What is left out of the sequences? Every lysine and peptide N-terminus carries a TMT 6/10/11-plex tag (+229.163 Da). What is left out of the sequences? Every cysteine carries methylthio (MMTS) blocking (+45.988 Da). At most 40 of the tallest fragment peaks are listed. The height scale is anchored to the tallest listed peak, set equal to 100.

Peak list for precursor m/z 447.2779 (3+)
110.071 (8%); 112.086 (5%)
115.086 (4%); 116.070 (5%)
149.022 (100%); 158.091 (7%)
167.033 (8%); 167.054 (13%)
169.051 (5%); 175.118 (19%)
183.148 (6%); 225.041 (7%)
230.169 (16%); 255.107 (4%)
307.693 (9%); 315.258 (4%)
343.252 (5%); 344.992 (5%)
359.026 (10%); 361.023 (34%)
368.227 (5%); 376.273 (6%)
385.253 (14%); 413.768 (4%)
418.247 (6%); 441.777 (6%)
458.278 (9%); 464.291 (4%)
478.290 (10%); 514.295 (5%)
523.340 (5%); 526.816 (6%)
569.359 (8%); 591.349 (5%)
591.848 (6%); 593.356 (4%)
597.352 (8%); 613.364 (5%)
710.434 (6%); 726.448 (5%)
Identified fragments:
175.118,y1
385.253,y3
514.295,y4
613.364,y5
726.448,y6
441.777,y7^2
343.252,b1
458.278,b2
307.693,b3^2
413.768,b5^2
478.290,b6^2
526.816,b7^2
158.091,y1-NH3
368.227,y3-NH3
597.352,b3-NH3
710.434,b4-NH3
315.258,a1
112.086,Imm-R-NH3
230.169,tag ion
Suggested sequence: LDRLVEPLR
Posterior probability: 99%
Elemental formula: C57[13C]4H107N16[15N]O16
Theoretical neutral mass: 1338.8186 Da
Error: -5.0 ppm
Intensity explained: 37%
Backbone bonds with an ion: 8 of 8
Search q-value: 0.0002
Residues the ladder does not order: none

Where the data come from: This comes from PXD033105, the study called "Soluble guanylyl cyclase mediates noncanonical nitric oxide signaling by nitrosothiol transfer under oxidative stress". The study's record names Mus musculus and Rattus norvegicus. The study asks how soluble guanylyl cyclase (GC1) alpha subunit transfers nitrosothiols to other proteins (transnitrosation) under oxidative stress, including to oxidized thioredoxin 1 and RhoA. Cysteine S-nitrosation targets were identified by TMT-labelled quantitative proteomics with biotin-switch enrichment of modified peptides. Cleavage enzyme: trypsin. Mass spectrometer used: Q Exactive HF.